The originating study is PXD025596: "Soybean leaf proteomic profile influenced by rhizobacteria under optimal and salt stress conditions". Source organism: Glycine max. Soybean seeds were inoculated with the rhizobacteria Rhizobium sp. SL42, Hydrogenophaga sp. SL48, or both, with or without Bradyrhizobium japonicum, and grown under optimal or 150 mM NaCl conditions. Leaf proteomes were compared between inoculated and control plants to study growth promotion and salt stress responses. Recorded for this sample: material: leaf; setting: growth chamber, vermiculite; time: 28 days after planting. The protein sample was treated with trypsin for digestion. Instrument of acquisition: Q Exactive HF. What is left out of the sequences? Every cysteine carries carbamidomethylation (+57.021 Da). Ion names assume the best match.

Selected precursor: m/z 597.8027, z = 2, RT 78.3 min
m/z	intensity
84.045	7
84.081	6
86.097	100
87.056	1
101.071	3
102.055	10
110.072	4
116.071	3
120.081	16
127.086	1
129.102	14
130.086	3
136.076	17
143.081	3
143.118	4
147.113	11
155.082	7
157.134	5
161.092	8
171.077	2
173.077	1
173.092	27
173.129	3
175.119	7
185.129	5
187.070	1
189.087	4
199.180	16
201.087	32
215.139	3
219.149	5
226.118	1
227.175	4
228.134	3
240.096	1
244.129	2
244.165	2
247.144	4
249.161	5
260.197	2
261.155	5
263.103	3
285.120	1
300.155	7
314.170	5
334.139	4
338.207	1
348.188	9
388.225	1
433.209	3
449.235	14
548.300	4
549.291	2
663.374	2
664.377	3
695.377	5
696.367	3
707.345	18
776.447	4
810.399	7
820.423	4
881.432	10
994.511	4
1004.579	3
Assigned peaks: 147.113: y1 | 261.155: y2 | 348.188: y3 | 449.235: y4 | 548.300: y5 | 695.377: y6 | 810.399: y7 | 881.432: y8 | 994.511: y9 | 201.087: b2 | 314.170: b3 | 129.102: y1-H2O | 130.086: y1-NH3 | 244.129: y2-NH3 | 173.092: a2 | 157.134: IA-CO internal | 161.092: TS-CO internal | 171.077: TS-H2O internal | 185.129: IA internal | 187.070: AD internal | 189.087: TS internal | 219.149: FV-CO internal | 247.144: FV internal | 263.103: DF internal | 300.155: IAD internal | 334.139: ADF internal | 433.209: ADFV internal | 84.045: imm E-H2O | 84.081: imm K-NH3 | 86.097: imm L/I | 87.056: imm N | 102.055: imm E | 120.081: imm F
Proposed sequence: AEIADFVTSNK
Confidence: high
Mods: none
Chemical formula: C52H83N13O19
Precursor mass error: -1.6 ppm
Intensity explained: 72%
Cleavages seen: 9 of 10
Precursor neutral mass: 1193.591 Da
Order taken from the database: A1-E2